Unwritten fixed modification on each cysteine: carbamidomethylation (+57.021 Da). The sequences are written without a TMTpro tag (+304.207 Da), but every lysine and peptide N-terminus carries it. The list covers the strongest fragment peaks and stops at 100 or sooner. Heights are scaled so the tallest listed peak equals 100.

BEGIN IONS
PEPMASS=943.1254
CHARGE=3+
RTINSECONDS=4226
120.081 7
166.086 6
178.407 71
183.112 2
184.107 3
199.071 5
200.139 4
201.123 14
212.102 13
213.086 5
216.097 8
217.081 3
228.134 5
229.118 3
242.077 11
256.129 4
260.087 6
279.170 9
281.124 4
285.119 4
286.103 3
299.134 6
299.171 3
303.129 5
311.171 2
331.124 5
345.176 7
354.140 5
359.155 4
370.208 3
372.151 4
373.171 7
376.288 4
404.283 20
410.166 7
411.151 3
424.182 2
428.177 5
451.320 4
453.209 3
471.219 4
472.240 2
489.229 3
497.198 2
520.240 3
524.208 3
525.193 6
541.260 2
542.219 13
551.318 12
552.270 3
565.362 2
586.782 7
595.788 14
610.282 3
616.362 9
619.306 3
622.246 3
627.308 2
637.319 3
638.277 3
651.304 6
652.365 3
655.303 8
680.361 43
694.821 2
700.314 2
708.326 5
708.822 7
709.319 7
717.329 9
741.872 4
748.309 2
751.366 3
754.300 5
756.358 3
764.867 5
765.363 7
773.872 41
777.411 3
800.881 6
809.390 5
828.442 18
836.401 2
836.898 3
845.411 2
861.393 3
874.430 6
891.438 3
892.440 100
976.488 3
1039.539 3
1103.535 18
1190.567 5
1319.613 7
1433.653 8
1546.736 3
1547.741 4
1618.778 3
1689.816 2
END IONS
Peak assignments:
166.086	y1 +F
279.170	y2 +L
637.319	y6
404.283	b1 +V
551.318	b2 +M[+15.9949]
680.361	b3 +E
777.411	b4 +P
892.440	b5 +D
1103.535	b7 +PN
1190.567	b8 +S
1319.613	b9 +E
1433.653	b10 +N
1546.736	b11 +I
520.240	y5-H2O
619.306	y6-H2O
616.362	b3-CH4SO
828.442	b5-CH4SO
874.430	b5-H2O
1039.539	b7-CH4SO
376.288	a1
652.365	a3
242.077	int. GSD-H2O
260.087	int. GSD
281.124	int. PNS-H2O
285.119	int. SQS-H2O
299.134	int. PNS
299.171	int. NIA
303.129	int. SQS
331.124	int. NSE
359.155	int. VGSD
370.208	int. NIAA
373.171	int. GSDL
424.182	int. PDPN
428.177	int. PNSE
542.219	int. PNSEN
655.303	int. PNSENI
120.081	imm F
1547.741	b11 isotope
Peptide matches:
* VM[+15.9949]EPDPNSENIAAISQSSVGSDLF (confidence 0.99)
Mods: oxidation on M2 | Chemical formula: C114[13C]7H192N28[15N]2O45S | Mass error: -0.4 ppm | Explained intensity: 50% | Cleavages seen: 13 of 23 | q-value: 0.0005 | Source protein: WD repeat-containing protein 75 (WDR75, Q8IWA0) | Measured neutral mass: 2826.354 Da | Peptide ends: one end was not made by the enzyme

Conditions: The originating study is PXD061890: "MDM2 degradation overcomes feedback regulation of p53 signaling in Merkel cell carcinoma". Species of origin: Homo sapiens. Digest: trypsin. The measurements used Orbitrap Fusion Lumos as the mass spectrometer and HCD for fragmentation.